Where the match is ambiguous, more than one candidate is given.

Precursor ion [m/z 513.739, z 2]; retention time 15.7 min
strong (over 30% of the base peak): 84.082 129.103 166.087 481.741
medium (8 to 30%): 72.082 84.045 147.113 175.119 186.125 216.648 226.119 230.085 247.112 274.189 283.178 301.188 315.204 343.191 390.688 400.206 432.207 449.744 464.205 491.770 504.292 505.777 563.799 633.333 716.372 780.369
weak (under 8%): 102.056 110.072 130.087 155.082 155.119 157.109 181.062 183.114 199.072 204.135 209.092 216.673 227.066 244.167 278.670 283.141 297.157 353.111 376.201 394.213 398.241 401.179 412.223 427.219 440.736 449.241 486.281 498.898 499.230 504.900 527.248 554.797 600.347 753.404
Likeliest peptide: VM(ox)M(ox)EGGRSK (0.99)
Modifications: oxidation on M2 and oxidation on M3 | Formula: C39H71N13O15S2 | Bond coverage: 5 of 8 | Protein match: Polyadenylate-binding protein 1 (Pabpc1, P29341) | Residues: 325-333 | Measured neutral mass: 1025.463 Da
Annotation: 147.11 is y1 | 504.29 is y5 | 633.33 is y6 | 780.37 is y7 | 390.69 is y7 2+ | 464.21 is y8 2+ | 247.11 is b2 | 129.10 is y1-H2O | 130.09 is y1-NH3 | 486.28 is y5-H2O | 716.37 is y7-CH4SO | 432.21 is y8-CH4SO 2+ | 183.11 is b2-CH4SO | 481.74 is prec-CH4SO 2+ | 72.08 is immonium V | 84.05 is immonium E-H2O | 84.08 is immonium K-NH3 | 102.06 is immonium E

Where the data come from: The sample was prepared from Mus musculus. Recorded for this sample: strain: NRAS-mutated mouse melanoma cells; material: cultured melanoma cells; medium: HAM F-12 with 10% fetal bovine serum; extract: anti-ARAF immunoprecipitation, on-bead tryptic digest. Proteins were digested with trypsin. Acquired on Q Exactive HF-X with HCD.